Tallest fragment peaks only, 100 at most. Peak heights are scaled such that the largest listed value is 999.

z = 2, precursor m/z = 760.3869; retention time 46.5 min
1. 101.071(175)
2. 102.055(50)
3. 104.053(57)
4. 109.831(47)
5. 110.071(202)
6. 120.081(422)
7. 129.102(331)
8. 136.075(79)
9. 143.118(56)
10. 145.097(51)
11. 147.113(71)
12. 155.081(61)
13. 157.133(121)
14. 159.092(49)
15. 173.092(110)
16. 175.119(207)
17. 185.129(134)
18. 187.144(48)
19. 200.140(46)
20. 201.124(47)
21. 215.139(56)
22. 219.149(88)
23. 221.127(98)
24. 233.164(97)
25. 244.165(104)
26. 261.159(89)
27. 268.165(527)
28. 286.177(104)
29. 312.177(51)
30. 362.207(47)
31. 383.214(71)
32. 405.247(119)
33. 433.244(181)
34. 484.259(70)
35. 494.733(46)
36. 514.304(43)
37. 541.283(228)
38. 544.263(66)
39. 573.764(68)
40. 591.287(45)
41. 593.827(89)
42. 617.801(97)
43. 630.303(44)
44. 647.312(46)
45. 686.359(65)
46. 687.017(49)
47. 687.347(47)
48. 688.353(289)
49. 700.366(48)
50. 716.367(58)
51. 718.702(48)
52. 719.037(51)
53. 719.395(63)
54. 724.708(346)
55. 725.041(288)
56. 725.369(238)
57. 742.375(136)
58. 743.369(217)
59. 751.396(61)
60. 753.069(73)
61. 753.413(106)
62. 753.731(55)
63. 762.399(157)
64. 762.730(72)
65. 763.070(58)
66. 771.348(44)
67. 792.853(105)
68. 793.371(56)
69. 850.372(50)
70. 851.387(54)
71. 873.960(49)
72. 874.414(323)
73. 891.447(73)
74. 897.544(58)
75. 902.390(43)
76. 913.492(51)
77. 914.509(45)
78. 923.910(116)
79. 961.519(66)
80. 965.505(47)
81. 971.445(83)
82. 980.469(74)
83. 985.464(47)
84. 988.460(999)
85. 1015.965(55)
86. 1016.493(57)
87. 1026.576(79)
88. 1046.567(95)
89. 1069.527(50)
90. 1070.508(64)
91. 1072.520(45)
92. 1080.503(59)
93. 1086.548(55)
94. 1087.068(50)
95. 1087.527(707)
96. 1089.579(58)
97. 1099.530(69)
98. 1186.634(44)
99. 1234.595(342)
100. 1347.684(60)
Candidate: ATLFVNDAFGTAHR [99%]
Modifications: none
Calculated monoisotopic mass: 1518.7579 Da
Precursor error: +0.9 ppm
Intensity explained: 52%
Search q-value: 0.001
Species: Akkermansia muciniphila
Peptide ends: one end was not made by the enzyme
Fragment assignments: {"110.071": "imm. H", "120.081": "imm. F", "145.097": "a2", "155.081": "b2-H2O", "173.092": "b2", "175.119": "y1", "187.144": "int(TL-CO)", "215.139": "int(TL)", "233.164": "int(LF-CO)", "261.159": "int(LF)", "268.165": "b3-H2O", "286.177": "b3", "312.177": "y2", "362.207": "int(TLF)", "383.214": "y3", "405.247": "a4", "433.244": "b4", "484.259": "y4", "494.733": "y9++", "514.304": "b5-H2O", "541.283": "y5", "544.263": "y10++", "617.801": "y11++", "688.353": "y6", "743.369": "b7-H2O", "874.414": "y8", "988.460": "y9", "1070.508": "y10-NH3", "1087.527": "y10", "1234.595": "y11", "1347.684": "y12"}

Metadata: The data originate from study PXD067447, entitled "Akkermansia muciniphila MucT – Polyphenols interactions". Organism: Akkermansia muciniphila ATCC BAA-835. Sample conditions: strain: MucT (ATCC BAA-835); material: cells; medium: basal medium; treatment: vehicle control; time: 21 h. The peptides result from digestion with trypsin. How were the spectra acquired? On Orbitrap Exploris 480, using HCD.